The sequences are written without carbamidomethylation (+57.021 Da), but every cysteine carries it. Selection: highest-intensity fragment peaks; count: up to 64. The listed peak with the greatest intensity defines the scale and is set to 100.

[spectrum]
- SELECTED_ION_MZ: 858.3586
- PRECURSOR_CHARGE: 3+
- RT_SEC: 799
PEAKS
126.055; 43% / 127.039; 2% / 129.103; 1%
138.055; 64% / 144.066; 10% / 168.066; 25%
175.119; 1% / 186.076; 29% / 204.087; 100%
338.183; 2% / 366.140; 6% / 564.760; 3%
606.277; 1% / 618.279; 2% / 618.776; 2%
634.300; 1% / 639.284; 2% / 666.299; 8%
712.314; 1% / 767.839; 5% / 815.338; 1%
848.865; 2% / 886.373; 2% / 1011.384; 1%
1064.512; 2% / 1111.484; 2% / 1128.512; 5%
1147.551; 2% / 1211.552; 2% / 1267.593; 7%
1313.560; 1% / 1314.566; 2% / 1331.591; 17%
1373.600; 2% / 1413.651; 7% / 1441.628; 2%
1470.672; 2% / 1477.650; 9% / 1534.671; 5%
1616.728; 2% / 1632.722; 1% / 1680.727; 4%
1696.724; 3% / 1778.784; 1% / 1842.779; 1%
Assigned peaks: 204.087 [HexNAc], 138.055 [HexNAc fragment], 186.076 [HexNAc-H2O], 168.066 [HexNAc-2H2O], 1331.591 [Y1], 144.066 [HexNAc fragment], 1477.650 [Y1+Fuc], 666.299 [Y1++], 366.140 [HexHexNAc], 1128.512 [Y0], 1534.671 [Y2], 767.839 [Y2++], 1680.727 [Y2+Fuc], 564.760 [Y0++], 1696.724 [Y3], 886.373 [y7], 338.183 [y2], 848.865 [Y3++], 815.338 [y6], 175.119 [y1]
Putative peptide: KN[Glycan:HexNAc4Hex3Fuc1]ASNM[Oxidation]EYR
Reliability: strong, 90%
Molecular formula: C101H165N19O56S; Precursor mass error: +6.7 ppm; Matched intensity: 76%; Cleavages seen: 4 of 8; Neutral mass: 2572.054 Da; Residues whose order the peaks leave open: K1-N2, S4-E7

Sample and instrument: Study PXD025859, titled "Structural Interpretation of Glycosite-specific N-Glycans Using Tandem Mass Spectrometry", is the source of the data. The sample: organism: Mus musculus; material: brain; treatment: untreated; extract: MAX glycopeptide enrichment. The protein sample was treated with trypsin for digestion. Fragmentation: HCD; instrument: Orbitrap Fusion Lumos.